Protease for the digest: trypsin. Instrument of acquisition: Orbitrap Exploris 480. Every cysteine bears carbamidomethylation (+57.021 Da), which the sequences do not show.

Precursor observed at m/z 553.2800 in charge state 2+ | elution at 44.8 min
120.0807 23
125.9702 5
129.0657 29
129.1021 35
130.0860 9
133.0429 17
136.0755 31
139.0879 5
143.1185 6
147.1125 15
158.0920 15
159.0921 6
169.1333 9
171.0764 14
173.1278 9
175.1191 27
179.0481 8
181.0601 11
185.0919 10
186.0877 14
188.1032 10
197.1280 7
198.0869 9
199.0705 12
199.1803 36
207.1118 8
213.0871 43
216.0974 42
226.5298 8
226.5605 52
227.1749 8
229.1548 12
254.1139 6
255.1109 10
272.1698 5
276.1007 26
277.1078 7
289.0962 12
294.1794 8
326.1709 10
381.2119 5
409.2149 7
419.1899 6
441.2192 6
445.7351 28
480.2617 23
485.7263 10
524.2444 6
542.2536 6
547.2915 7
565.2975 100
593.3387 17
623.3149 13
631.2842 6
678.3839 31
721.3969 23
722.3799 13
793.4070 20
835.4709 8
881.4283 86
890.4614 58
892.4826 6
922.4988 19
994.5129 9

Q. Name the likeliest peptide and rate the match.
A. TNPDIPSSFK
How sure: 99%
Other candidates: none

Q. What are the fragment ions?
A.
ion	m/z
imm. F	120.0807
y1-H2O	129.1021
y1-NH3	130.0860
y1	147.1125
a2	188.1032
b2-H2O	198.0869
b2-NH3	199.0705
b2	216.0974
y2	294.1794
PDI internal	326.1709
y3	381.2119
PSSF internal	419.1899
y8++	445.7351
y5-H2O	547.2915
y5	565.2975
y6	678.3839
y7	793.4070
y8	890.4614

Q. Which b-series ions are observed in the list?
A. b2.